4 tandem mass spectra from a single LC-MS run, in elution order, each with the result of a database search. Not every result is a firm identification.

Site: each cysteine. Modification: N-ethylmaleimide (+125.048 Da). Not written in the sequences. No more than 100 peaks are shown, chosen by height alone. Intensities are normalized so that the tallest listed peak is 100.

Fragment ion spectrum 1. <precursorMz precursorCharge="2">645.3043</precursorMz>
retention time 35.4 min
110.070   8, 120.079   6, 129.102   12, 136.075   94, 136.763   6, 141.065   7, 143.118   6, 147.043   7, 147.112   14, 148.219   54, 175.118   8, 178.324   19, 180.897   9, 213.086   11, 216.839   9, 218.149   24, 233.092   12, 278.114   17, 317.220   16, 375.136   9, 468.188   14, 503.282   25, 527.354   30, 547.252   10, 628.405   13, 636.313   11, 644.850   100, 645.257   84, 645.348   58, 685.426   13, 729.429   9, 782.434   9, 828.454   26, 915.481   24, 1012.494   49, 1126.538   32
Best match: YND(-18.01)DDGTPLVAK
Posterior probability: 0.80
Not ruled out: YNDDD(-18.01)GTPLVAK (0.10)
What each peak is (best match): 147.112 y1; 218.149 y2; 317.220 y3; 527.354 y5; 628.405 y6; 685.426 y7; 915.481 y9; 1012.494 y10; 1126.538 y11; 278.114 b2; 375.136 b3; 129.102 y1-H2O; 782.434 y8-H2O; 136.075 Imm-Y

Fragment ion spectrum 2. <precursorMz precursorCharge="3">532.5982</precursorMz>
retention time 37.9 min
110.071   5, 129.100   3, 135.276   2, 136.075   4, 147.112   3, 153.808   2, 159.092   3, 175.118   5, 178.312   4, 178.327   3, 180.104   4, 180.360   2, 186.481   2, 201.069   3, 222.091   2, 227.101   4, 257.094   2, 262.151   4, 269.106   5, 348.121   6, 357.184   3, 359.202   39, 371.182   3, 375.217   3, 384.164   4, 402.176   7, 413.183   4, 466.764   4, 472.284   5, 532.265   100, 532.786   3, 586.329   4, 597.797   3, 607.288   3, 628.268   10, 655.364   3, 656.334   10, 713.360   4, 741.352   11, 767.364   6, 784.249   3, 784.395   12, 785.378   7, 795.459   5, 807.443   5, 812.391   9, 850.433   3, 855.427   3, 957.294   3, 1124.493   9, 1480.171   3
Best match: YTHPELAE(-18.01)SNLPSR
Posterior probability: 0.70
Not ruled out: YTHPELAES(-18.01)NLPSR (0.15)
What each peak is (best match): 175.118 y1; 262.151 y2; 359.202 y3; 180.104 y3++; 472.284 y4; 586.329 y5; 784.395 y7; 855.427 y8; 402.176 b3; 628.268 b5; 741.352 b6; 371.182 b6++; 812.391 b7; 1124.493 b10; 656.334 y6-NH3; 767.364 y7-NH3; 384.164 b3-H2O; 713.360 a6; 227.101 int PE; 110.071 Imm-H; 136.075 Imm-Y

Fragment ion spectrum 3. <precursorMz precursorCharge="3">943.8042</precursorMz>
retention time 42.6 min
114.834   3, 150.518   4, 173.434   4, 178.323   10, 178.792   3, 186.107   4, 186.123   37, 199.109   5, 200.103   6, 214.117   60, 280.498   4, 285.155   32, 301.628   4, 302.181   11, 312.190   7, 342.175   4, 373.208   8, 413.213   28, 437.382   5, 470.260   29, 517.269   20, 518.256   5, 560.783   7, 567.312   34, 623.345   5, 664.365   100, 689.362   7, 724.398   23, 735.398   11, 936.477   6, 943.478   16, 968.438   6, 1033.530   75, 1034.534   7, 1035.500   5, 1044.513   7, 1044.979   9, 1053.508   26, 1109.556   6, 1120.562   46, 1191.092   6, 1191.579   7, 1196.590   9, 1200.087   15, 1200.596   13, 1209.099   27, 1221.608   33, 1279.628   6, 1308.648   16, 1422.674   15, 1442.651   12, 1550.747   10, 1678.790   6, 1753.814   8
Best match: NVAQPLTPTASAGAQNSTSPSNAPPPPEK
Posterior probability: 0.99
Not ruled out: none in contention
What each peak is: 373.208 y3; 470.260 y4; 567.312 y5; 664.365 y6; 735.398 y7; 936.477 y9; 1033.530 y10; 517.269 y10++; 1120.562 y11; 560.783 y11++; 1221.608 y12; 1308.648 y13; 1422.674 y14; 1550.747 y15; 1678.790 y17; 1053.508 y22++; 1209.099 y25++; 214.117 b2; 285.155 b3; 413.213 b4; 623.345 b6; 724.398 b7; 1200.087 y25-H2O++; 186.123 a2; 199.109 int TP; 200.103 int AQ; 312.190 int PLT; 518.256 int PPPPE; 1034.534 y10 isotope; 1200.596 y25-H2O++ isotope

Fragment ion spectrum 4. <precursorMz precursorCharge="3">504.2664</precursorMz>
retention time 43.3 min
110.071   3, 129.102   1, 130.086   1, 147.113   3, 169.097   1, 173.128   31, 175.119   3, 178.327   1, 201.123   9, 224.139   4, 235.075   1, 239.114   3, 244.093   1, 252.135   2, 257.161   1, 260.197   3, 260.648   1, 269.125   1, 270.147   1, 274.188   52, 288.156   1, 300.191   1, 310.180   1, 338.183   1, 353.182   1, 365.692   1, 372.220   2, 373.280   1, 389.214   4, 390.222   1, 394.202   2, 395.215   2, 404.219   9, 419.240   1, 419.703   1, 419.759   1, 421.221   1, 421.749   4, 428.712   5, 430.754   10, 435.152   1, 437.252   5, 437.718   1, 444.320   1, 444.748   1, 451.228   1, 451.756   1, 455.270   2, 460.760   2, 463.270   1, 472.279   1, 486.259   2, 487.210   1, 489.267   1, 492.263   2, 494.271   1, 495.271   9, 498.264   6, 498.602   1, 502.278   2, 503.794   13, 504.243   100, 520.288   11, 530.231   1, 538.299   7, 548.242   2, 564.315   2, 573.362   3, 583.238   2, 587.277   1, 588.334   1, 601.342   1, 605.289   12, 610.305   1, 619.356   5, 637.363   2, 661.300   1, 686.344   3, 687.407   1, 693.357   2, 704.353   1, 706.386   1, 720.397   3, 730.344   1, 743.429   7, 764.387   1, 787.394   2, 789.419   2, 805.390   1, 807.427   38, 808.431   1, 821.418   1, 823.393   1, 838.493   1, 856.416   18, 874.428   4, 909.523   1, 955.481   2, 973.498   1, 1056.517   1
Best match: HTVVTVST(-18.01)VTDDVR
Posterior probability: 0.85
Not ruled out: none in contention
What each peak is: 175.119 y1; 274.188 y2; 389.214 y3; 605.289 y5; 704.353 y6; 787.394 y7; 394.202 y7++; 874.428 y8; 437.718 y8++; 973.498 y9; 239.114 b2; 338.183 b3; 437.252 b4; 538.299 b5; 637.363 b6; 807.427 b8; 404.219 b8++; 257.161 y2-NH3; 487.210 y4-NH3; 587.277 y5-H2O; 686.344 y6-H2O; 856.416 y8-H2O; 428.712 y8-H2O++; 955.481 y9-H2O; 419.240 b4-H2O; 520.288 b5-H2O; 260.648 b5-H2O++; 619.356 b6-H2O; 310.180 b6-H2O++; 706.386 b7-H2O; 789.419 b8-H2O; 395.215 b8-H2O++; 444.748 b9-H2O++; 495.271 b10-H2O++; 610.305 b12-H2O++; 498.264 precursor-H2O+++; 173.128 int TV-CO; 201.123 int TV; 252.135 int VST(-18.01)-H2O; 270.147 int VST(-18.01); 288.156 int TVS; 300.191 int TVV; 110.071 Imm-H; 498.602 precursor-H2O+++ isotope; 808.431 b8 isotope

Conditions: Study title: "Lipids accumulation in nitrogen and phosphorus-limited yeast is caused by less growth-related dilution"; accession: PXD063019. Species in the dataset: Yarrowia lipolytica and Rhodotorula toruloides. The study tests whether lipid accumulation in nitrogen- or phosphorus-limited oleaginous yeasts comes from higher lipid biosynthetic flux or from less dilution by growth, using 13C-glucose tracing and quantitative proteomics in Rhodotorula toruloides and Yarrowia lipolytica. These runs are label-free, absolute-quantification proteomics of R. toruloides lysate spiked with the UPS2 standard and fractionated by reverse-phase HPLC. Experimental condition: strain: IFO0880; material: cells; method: label-free data-dependent acquisition, Orbitrap Fusion Lumos. Digestion protease: trypsin. Fragmentation | HCD.